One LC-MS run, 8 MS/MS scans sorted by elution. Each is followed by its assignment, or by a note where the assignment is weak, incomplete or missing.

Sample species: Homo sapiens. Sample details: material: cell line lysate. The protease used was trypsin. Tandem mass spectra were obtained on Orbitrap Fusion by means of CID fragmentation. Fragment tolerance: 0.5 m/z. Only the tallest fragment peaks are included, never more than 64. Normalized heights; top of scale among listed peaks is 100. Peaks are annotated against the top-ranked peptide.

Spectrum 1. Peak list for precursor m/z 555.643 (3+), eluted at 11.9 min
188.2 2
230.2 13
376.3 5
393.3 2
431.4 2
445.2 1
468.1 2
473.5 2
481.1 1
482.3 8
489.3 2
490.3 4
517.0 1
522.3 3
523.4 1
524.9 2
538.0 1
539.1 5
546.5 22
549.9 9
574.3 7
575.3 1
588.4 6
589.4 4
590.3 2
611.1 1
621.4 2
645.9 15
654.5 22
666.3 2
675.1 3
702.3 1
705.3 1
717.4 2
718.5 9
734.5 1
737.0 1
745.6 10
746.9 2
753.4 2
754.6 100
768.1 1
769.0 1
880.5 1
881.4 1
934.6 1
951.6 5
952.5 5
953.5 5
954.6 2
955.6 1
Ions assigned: no ion series assigned
Match: unidentified
Measured neutral mass: 1663.907 Da

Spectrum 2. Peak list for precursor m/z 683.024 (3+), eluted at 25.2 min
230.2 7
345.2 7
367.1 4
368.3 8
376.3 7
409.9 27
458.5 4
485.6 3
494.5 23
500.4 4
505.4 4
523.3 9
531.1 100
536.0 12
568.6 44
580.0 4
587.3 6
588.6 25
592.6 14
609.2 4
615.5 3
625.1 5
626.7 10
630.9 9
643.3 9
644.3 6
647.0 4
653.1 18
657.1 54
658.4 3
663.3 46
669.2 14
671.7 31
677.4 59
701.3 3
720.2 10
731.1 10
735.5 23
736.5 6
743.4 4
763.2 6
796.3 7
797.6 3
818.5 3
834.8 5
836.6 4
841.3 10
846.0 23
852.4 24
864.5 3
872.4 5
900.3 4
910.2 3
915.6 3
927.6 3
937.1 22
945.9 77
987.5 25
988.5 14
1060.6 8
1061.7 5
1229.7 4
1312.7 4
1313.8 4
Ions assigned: no ion series assigned
Match: none found
Measured neutral mass: 2046.050 Da

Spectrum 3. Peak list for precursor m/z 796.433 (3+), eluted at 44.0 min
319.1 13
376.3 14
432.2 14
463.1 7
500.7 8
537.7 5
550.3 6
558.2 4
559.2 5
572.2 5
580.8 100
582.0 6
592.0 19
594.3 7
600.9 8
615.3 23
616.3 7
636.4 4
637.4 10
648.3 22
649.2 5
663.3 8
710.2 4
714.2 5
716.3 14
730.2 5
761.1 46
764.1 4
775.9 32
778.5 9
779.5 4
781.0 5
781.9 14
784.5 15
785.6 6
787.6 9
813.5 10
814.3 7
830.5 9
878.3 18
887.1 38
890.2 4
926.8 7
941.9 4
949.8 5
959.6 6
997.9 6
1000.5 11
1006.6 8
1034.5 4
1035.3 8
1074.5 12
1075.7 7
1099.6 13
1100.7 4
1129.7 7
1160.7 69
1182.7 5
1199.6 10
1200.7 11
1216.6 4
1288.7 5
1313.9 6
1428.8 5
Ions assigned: y1 = 376.3 | y3 = 558.2 | y4 = 615.3 | y5 = 716.3 | y6 = 830.5 | y7 = 959.6 | y8 = 1074.5 | y8²⁺ = 537.7 | y9²⁺ = 594.3 | y10 = 1288.7 | y12²⁺ = 787.6 | b3 = 559.2 | b7 = 1000.5 | b7²⁺ = 500.7 | b8 = 1099.6 | b9 = 1200.7 | b9²⁺ = 600.9 | b11 = 1428.8 | b14²⁺ = 887.1 | b17²⁺ = 1006.6 | y6-NH3 = 813.5 | y12-H2O²⁺ = 778.5 | b9-H2O = 1182.7 | b9-H2O²⁺ = 592.0 | b10-H2O²⁺ = 648.3 | y4+i = 616.3 | y8+i = 1075.7 | b8+i = 1100.7
Match: (tmt)-LTDPTGWVTIDENTGS(-h2o)IK(tmt) (85%) or (tmt)-LTDPTGWVTIDENT(-h2o)GSIK(tmt) (5%)
Elemental formula: C101[13C]8H173N23[15N]2O34; Protein: Desmocollin-2 (DSC2, Q02487); Measured neutral mass: 2386.277 Da

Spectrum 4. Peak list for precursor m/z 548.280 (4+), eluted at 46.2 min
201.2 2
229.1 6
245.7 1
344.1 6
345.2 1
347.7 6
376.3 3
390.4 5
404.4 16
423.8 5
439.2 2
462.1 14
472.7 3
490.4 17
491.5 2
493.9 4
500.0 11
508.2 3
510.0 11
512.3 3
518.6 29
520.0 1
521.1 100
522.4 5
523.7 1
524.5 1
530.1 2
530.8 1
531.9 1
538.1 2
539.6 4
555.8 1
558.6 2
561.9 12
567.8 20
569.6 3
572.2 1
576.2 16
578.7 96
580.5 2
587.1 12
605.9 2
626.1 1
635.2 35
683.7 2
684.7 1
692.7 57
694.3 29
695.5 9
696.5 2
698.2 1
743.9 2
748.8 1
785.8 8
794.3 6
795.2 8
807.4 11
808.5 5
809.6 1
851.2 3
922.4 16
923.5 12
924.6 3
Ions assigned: y1 = 376.3 | y2 = 490.4 | y7²⁺ = 510.0 | y8²⁺ = 578.7 | y10²⁺ = 692.7 | b2 = 508.2 | b4 = 694.3 | b5 = 807.4 | b5²⁺ = 404.4 | b6 = 922.4 | b7²⁺ = 518.6 | b8²⁺ = 587.1 | b12²⁺ = 794.3 | y9²⁺ or b9²⁺ = 635.2 | y2+i = 491.5 | b4+i = 695.5 | b5+i = 808.5 | b6+i = 923.5
Match: (tmt)-FMADIDLDPGC(cam)TLNK(tmt) plus a sodium ion in place of a proton (+21.982 Da), site not determined (90%)
Protein: Threonine--tRNA ligase 1, cytoplasmic (TARS1, P26639); Measured neutral mass: 2189.091 Da

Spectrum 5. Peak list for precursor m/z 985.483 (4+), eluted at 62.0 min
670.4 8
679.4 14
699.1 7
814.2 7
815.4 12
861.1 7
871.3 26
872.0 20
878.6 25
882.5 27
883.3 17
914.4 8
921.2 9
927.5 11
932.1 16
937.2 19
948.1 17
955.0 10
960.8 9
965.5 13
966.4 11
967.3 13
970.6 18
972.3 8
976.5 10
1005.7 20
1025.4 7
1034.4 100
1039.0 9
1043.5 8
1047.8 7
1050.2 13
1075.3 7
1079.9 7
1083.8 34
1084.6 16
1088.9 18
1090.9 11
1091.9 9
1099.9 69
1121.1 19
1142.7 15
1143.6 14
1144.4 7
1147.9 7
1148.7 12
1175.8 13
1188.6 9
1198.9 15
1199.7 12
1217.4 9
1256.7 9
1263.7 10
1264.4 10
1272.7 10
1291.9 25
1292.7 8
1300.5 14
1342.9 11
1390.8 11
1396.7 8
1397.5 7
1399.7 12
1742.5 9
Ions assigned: no ion series assigned
Match: unassigned
Measured neutral mass: 3937.903 Da

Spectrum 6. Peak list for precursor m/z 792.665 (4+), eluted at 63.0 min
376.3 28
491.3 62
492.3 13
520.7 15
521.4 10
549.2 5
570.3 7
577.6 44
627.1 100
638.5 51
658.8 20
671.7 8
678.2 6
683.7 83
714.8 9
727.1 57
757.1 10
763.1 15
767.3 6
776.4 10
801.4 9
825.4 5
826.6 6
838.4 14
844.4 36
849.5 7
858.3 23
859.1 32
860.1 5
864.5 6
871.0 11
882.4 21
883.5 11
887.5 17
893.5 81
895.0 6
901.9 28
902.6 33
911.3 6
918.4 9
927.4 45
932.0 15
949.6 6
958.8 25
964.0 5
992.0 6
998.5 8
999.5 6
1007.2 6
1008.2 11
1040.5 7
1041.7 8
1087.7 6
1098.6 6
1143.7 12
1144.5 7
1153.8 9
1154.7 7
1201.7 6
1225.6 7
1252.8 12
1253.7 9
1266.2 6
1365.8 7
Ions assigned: y1 = 376.3 | y2 = 491.3 | y3 = 638.5 | y4 = 767.3 | y5 = 882.4 | y12²⁺ = 858.3 | y13²⁺ = 901.9 | y14²⁺ = 958.8 | y15²⁺ = 1008.2 | b3 = 570.3 | b8 = 1040.5 | b9 = 1153.8 | b9²⁺ = 577.6 | b10 = 1252.8 | b10²⁺ = 627.1 | b11 = 1365.8 | b12²⁺ = 727.1 | b16²⁺ = 927.4 | b17²⁺ = 1007.2 | b19²⁺ = 1143.7 | y5-H2O = 864.5 | y12-H2O²⁺ = 849.5 | y14-H2O²⁺ = 949.6 | b11²⁺ or b4 = 683.7 | y2+i = 492.3 | y5+i = 883.5 | b9+i = 1154.7 | b10+i = 1253.7
Match: (tmt)-QLVLQTGALVLSDN(deam)GIC(cam)C(cam)IDEFDK(tmt) (90%)
Elemental formula: C132[13C]8H229N31[15N]2O45S2; Protein: DNA replication licensing factor MCM4 (MCM4, P33991); Measured neutral mass: 3166.631 Da

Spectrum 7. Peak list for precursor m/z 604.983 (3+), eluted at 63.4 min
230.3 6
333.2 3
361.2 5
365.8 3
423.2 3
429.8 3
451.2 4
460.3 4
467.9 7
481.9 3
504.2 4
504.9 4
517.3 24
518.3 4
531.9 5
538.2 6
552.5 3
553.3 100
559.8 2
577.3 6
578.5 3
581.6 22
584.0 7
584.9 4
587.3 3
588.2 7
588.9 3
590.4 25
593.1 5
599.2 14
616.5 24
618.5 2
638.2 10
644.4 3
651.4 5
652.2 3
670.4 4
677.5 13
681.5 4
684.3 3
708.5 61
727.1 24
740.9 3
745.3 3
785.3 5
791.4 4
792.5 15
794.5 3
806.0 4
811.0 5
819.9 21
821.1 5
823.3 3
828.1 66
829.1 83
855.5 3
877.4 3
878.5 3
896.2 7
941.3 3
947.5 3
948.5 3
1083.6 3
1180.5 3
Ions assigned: no ion series assigned
Match: no peptide assigned
Measured neutral mass: 1811.927 Da

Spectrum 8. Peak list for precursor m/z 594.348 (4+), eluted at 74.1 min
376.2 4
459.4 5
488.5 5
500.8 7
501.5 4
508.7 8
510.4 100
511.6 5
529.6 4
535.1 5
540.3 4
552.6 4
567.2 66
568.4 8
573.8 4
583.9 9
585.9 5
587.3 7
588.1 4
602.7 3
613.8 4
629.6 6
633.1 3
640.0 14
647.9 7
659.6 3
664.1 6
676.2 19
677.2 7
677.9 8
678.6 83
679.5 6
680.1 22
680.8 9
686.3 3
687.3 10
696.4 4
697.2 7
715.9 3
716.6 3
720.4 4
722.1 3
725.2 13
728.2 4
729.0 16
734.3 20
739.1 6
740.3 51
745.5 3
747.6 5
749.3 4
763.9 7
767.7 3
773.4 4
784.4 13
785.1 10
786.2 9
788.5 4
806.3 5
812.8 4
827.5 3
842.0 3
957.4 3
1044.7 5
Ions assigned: no ion series assigned
Match: none found
Measured neutral mass: 2373.363 Da